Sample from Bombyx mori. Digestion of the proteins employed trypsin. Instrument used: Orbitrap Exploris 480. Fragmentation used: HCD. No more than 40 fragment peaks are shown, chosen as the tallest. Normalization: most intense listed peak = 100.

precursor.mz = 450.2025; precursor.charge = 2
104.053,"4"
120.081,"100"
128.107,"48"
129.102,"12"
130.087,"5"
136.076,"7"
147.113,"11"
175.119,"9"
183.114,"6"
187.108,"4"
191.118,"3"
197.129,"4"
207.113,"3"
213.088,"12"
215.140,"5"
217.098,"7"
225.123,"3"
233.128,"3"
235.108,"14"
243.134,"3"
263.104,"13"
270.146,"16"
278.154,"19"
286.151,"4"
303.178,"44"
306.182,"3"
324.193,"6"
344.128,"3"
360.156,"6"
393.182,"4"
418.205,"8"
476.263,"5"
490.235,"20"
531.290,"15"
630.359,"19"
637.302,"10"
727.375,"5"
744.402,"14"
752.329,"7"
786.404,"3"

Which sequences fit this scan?
FDFPDMK
Confidence in the match: 99%
Other possibilities: nothing close

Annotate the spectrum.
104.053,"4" [imm(M)]
120.081,"100" [imm(F)]
128.107,"48" [unknown]
129.102,"12" [y1-H2O]
130.087,"5" [y1-NH3]
136.076,"7" [unknown]
147.113,"11" [y1]
175.119,"9" [unknown]
183.114,"6" [unknown]
187.108,"4" [unknown]
191.118,"3" [unknown]
197.129,"4" [unknown]
207.113,"3" [unknown]
213.088,"12" [internal PD]
215.140,"5" [unknown]
217.098,"7" [unknown]
225.123,"3" [unknown]
233.128,"3" [unknown]
235.108,"14" [a2]
243.134,"3" [unknown]
263.104,"13" [b2]
270.146,"16" [unknown]
278.154,"19" [y2]
286.151,"4" [unknown]
303.178,"44" [unknown]
306.182,"3" [unknown]
324.193,"6" [unknown]
344.128,"3" [internal PDM]
360.156,"6" [internal DFP]
393.182,"4" [y3]
418.205,"8" [unknown]
476.263,"5" [unknown]
490.235,"20" [y4]
531.290,"15" [unknown]
630.359,"19" [unknown]
637.302,"10" [y5]
727.375,"5" [unknown]
744.402,"14" [unknown]
752.329,"7" [y6]
786.404,"3" [unknown]